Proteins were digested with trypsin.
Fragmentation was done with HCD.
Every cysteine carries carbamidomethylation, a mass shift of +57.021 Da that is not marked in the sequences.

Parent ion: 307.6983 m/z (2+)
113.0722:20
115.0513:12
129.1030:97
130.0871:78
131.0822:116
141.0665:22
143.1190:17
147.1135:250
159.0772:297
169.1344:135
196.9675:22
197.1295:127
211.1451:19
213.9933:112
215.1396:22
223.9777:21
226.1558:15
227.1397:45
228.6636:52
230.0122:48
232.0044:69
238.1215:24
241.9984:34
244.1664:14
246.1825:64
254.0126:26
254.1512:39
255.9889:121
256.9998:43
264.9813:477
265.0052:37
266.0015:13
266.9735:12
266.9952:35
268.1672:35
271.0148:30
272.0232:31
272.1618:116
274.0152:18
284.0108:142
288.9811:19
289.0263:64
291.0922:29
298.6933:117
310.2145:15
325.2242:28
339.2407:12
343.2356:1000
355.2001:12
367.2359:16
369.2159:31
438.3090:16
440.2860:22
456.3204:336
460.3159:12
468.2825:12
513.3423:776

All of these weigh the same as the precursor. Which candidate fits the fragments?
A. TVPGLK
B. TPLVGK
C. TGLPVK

C

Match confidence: almost certain, 98%
Peak labels:
  129.10 y1-18
  130.09 y1-17
  131.08 a2
  141.07 b2-18
  147.11 y1
  159.08 b2
  169.13 int. PV-28
  197.13 int. PV
  211.15 int. LP
  228.66 y4(2+)
  244.17 a3
  246.18 y2
  254.15 b3-18
  268.17 int. GLP
  272.16 b3
  298.69 precursor-18(2+)
  310.21 int. LPV
  325.22 y3-18
  343.24 y3
  367.24 int. GLPV
  369.22 b4
  438.31 y4-18
  440.29 a5
  456.32 y4
  468.28 b5
  513.34 y5